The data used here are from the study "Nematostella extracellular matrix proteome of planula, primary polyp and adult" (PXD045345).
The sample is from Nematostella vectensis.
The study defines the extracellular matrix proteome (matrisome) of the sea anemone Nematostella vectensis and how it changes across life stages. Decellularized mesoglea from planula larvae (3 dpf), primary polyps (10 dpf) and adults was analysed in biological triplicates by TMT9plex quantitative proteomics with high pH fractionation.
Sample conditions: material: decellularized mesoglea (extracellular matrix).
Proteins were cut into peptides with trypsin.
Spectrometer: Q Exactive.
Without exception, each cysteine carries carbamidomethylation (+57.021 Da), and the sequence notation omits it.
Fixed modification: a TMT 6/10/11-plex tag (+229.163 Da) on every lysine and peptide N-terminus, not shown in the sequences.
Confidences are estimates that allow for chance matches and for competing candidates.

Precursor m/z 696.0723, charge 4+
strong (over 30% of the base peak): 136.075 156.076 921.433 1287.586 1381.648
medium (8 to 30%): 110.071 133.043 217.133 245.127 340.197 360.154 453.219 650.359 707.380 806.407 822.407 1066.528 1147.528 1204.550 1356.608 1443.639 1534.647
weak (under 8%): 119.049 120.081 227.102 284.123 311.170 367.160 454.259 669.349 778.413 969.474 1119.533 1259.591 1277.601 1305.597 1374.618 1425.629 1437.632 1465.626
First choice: SHGGTHDPEGTCSYPFDGPGGVLAH, 0.90
PTMs: only the fixed ones
Formula: C117[13C]4H174N33[15N]O40S
Monoisotopic mass: 2780.2452 Da
Bond coverage: 15 of 24
Source protein: Peptidase metallopeptidase domain-containing protein (NEMVEDRAFT_v1g15302, A7SCE7)
Organism: Nematostella vectensis
Residues the ladder does not order: S1-H2, G3-T5, P8-E9, S13-Y14, P19-V22, L23-A24
Explained peaks: {"136.08": "imm. Y", "156.08": "y1", "921.43": "b7", "1287.59": "b11-H2O", "217.13": "PF-CO internal", "1147.53": "b9", "1204.55": "b10", "1534.65": "b13-H2O", "1066.53": "y11", "110.07": "imm. H", "650.36": "y7", "340.20": "y3", "360.15": "PFD internal", "707.38": "y8", "133.04": "imm. C(cam)", "806.41": "b6", "822.41": "y9", "245.13": "PF internal", "1305.60": "b11", "284.12": "PEG internal", "778.41": "a6", "1119.53": "a9", "227.10": "PE internal", "120.08": "imm. F", "311.17": "PGGV internal", "1277.60": "a11", "669.35": "b5", "1465.63": "b12", "1437.63": "a12", "454.26": "b2", "969.47": "y10"}